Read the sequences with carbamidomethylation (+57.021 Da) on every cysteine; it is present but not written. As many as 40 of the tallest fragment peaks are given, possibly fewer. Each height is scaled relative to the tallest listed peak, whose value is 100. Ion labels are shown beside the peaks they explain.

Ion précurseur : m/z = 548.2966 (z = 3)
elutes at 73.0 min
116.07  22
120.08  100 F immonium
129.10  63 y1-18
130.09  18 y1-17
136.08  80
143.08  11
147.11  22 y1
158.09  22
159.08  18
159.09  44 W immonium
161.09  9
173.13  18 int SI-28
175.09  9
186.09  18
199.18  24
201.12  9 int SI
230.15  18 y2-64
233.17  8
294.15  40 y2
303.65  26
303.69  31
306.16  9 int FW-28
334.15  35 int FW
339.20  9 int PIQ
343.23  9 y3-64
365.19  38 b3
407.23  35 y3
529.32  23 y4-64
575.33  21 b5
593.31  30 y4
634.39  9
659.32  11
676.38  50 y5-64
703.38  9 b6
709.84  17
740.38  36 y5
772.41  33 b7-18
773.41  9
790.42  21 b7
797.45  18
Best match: INHPIQSIFWIM(+15.99)K - almost certain, 99%
Formula: C78H119N19O18S
Explained intensity: 67%
Protein: phosphoenolpyruvate carboxykinase (ATP) (IGS65_001645, A0AAX1K3W5)
Residues whose order the peaks leave open: I1-H3, P4-I5

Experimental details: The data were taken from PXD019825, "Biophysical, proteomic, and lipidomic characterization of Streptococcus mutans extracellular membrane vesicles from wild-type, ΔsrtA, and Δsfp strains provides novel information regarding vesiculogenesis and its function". Source organism: Streptococcus mutans serotype C. Conditions of this sample: material: cytoplasmic membrane; medium: Terleckyj defined medium; genotype: wild type. Enzymatic digestion was performed using trypsin. Data acquired on Q Exactive HF.